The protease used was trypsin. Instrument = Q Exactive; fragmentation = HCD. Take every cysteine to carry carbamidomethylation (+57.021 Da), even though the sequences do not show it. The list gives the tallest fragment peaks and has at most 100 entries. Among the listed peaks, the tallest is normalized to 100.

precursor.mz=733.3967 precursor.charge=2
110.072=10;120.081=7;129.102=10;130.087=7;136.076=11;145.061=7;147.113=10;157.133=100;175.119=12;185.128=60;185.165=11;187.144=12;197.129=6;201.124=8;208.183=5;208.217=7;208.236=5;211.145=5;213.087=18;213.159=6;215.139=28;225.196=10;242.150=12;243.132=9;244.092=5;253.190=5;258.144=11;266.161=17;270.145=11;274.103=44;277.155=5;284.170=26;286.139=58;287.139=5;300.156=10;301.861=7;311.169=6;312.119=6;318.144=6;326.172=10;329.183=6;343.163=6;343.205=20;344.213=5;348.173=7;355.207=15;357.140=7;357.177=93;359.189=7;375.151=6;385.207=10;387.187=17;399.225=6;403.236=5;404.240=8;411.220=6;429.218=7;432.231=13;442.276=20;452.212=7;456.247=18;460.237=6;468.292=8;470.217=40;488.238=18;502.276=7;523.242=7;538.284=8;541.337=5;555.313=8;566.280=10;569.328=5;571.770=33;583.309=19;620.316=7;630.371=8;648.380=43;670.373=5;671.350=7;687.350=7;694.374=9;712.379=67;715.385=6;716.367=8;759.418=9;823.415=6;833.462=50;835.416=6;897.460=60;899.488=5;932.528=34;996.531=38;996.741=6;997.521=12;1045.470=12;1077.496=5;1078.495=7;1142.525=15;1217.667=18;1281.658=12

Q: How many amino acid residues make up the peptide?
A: Length: 14 residues.

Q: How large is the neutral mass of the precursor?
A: 1464.779 Da, which is the difference m/z − 1.00728 multiplied by 2.

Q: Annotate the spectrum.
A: [(147.11, "y1 +K"), (284.17, "y2 +H"), (355.21, "y3 +A"), (468.29, "y4 +L"), (712.38, "y6 +PM(ox)"), (897.46, "y8 +GQ"), (996.53, "y9 +V"), (555.31, "y10 2+ +I"), (1281.66, "y12 +GD"), (185.13, "b2 +AI"), (242.15, "b3 +G"), (357.18, "b4 +D"), (569.33, "b6 +IV"), (129.10, "y1-H2O"), (130.09, "y1-NH3"), (266.16, "y2-H2O"), (648.38, "y6-CH4SO"), (823.42, "y7-NH3"), (833.46, "y8-CH4SO"), (932.53, "y9-CH4SO"), (1217.67, "y12-CH4SO"), (157.13, "a2"), (329.18, "a4"), (541.34, "a6"), (286.14, "internal IGD"), (385.21, "internal GDIV"), (399.23, "internal IGDI"), (429.22, "internal PM(ox)LA"), (110.07, "imm. H")]

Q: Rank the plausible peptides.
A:
#1 AIGDIVGQPM(ox)LAHK | 95%

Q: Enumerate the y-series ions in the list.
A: y1, y2, y3, y4, y6, y8, y9, y10 and y12.

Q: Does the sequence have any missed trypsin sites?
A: Missed cleavages: none.

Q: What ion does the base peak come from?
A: The peak at m/z 157.133 comes from a2, that is, the first 2 residues (AI), charge 1+, minus CO.